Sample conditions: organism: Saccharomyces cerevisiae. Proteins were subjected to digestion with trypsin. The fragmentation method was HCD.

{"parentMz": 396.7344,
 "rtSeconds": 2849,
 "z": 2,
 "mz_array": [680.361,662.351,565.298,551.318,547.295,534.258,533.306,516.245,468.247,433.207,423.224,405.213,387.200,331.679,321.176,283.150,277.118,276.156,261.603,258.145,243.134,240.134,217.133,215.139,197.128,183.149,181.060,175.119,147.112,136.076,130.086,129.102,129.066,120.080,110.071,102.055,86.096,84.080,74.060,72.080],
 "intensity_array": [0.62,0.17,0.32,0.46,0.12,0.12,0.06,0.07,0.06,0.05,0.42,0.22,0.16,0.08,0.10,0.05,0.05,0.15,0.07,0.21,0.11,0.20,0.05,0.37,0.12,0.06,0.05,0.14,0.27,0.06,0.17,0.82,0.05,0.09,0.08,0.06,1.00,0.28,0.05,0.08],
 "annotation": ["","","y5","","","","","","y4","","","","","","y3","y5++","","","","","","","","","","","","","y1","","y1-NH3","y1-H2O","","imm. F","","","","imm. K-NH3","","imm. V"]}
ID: KVPFSSK 0.95
Monoisotopic mass: 791.4541 Da
Error: +0.1 ppm
Share of listed intensity explained: 29%
Measured neutral mass: 791.454 Da
Order taken from the database: K1-V2